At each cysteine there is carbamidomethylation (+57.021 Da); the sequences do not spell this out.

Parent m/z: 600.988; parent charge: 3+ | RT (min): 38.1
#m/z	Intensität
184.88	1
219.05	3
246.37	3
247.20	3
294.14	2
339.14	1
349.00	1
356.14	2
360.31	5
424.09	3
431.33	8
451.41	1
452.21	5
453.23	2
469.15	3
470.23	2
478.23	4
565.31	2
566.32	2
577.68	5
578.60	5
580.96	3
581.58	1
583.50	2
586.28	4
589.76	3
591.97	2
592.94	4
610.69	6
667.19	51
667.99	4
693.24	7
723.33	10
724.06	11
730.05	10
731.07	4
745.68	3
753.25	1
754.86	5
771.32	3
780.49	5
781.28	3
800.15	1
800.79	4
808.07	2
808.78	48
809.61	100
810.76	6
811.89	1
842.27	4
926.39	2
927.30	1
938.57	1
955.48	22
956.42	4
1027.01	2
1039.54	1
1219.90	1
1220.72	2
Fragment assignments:
y11²⁺	667.19
y14²⁺	808.78
y12²⁺	723.33
b9-H2O²⁺	431.33
y13²⁺	780.49
b5-NH3	452.21
b5	469.15
y2	294.14
b5-NH3+i	453.23
Ranking:
#1 ALGNIIPAEELDRDFK (0.90)
Theoretical neutral mass: 1799.9418 Da | Share of listed intensity explained: 33% | Bond coverage: 5 of 15 | From protein: Dihydroorotate dehydrogenase B (NAD(+)), catalytic subunit (preA, A0A136WDB8) | Protein's organism: Anaerotignum neopropionicum | Precursor neutral mass: 1799.942 Da | Order taken from the database: A1-L2, I6-D14, F15-K16

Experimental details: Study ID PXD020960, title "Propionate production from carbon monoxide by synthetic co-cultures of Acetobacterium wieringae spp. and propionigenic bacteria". Species in the dataset: Acetobacterium wieringae and Anaerotignum neopropionicum DSM 3847. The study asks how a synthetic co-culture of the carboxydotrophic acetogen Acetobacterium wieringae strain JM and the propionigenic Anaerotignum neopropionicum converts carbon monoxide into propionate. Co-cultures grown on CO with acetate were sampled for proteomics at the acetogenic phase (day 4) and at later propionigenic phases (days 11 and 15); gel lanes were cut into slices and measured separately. Cell pellets lysed in SDS buffer with sonication; 60 µg protein run shortly on SDS-PAGE, lane cut into four slices, reduced, alkylated, in-gel trypsin digested, C18 cleanup; nanoLC C18 reversed phase, LTQ-Orbitrap XL positive mode, data-dependent CID MS/MS, label-free quantitation. Conditions of this sample: strain: Acetobacterium wieringae strain JM + Anaerotignum neopropionicum DSM 3847; material: cell pellet; treatment: carbon monoxide with 20 mM acetate; medium: basal medium with 1 mM formate, 0.1 g/L yeast extract, 20 mM acetate, CO/N2/CO2 (50:30:20) headspace; time: day 15; extract: SDS lysate, in-gel trypsin digest; fraction: gel slice 2. Proteins were subjected to digestion with trypsin. MS/MS fragmentation: CID. The fragment scans are low resolution (about ±0.5 m/z).